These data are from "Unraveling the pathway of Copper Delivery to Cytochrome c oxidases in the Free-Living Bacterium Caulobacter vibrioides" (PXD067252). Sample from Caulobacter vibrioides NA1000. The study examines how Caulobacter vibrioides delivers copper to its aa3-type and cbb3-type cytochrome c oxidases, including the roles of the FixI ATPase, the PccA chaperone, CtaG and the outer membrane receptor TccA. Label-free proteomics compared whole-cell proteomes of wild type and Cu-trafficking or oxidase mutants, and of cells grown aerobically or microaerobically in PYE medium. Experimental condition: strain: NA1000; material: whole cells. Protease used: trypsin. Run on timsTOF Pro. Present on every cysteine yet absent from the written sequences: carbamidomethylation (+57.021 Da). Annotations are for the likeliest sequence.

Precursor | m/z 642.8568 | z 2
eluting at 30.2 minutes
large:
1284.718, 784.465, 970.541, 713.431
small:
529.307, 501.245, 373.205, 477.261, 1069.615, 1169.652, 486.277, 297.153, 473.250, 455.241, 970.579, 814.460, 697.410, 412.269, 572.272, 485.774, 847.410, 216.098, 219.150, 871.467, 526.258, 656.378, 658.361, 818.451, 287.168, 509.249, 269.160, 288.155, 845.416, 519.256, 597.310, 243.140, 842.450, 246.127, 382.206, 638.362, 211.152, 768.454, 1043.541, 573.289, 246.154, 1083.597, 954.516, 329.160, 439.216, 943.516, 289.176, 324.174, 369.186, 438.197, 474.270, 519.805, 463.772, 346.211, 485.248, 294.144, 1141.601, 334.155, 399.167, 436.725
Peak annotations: 216.098 b(3)+; 297.153 b(4)-H2O+; 329.160 internal-WAA; 373.205 y(3)+; 473.250 a(5)+; 477.261 y(8)-NH3++; 485.774 y(8)++; 501.245 b(5)+; 529.307 y(4)+; 572.272 b(6)+; 713.431 y(6)+; 784.465 y(7)+; 970.541 y(8)+; 1069.615 y(9)+
ID: GGTVWAAIRPEK
Estimated confidence: 0.99
Chemical formula: C58H93N17O16
Calculated monoisotopic mass: 1283.6986 Da
Error: +0.3 ppm
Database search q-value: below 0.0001
Protein match: Spermidine/putrescine import ATP-binding protein PotA (potA, A0A0H3CCT0)
Protein positions: 285-296
Species: Caulobacter vibrioides
Measured neutral mass: 1283.699 Da
Order not shown by the fragments: G1-T3, A7-I8, P10-K12